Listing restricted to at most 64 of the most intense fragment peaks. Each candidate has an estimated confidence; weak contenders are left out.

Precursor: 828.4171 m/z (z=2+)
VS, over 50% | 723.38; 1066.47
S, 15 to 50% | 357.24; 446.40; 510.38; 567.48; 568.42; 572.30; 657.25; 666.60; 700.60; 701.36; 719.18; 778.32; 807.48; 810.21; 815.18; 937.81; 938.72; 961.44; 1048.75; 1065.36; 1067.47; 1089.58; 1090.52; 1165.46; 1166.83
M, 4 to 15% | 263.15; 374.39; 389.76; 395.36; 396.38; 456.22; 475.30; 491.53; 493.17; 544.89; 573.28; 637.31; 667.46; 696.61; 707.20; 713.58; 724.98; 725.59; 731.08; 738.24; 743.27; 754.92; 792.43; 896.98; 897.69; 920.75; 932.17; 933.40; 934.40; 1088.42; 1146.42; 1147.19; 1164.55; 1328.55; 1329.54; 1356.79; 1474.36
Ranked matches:
#1 TPEYVQ(deam)ITGVGDFTK [98%]
Mods: deamidation on Q6
Chemical formula: C75H114N16O26
Calculated monoisotopic mass: 1654.8090 Da
Precursor error: +6.4 ppm
Backbone bonds with an ion: 9 of 14
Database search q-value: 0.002
Species: Serendipita vermifera
Neutral mass: 1654.820 Da
Matched peaks:
395.36: y3
493.17: y4-NH3
510.38: y4
567.48: y5
572.30: b5-H2O
573.28: b5-H2O 13C
666.60: y6
667.46: y6 13C
701.36: b6-H2O
719.18: b6
723.38: y7
807.48: y8-NH3
920.75: y9-NH3
933.40: b8
934.40: b8 13C
937.81: y9
938.72: y9 13C
1066.47: y10
1067.47: y10 13C
1089.58: b10
1090.52: b10 13C
1146.42: b11
1165.46: y11
1328.55: y12
1329.54: y12 13C

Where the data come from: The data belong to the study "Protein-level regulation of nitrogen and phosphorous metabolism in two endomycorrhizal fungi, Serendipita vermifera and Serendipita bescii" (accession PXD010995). Species: Serendipita vermifera MAFF 305830. Sample details: method: 2D LC-MS/MS, LTQ Orbitrap. The digest was prepared with trypsin. Low-resolution MS/MS; allow 0.5 m/z on fragment masses.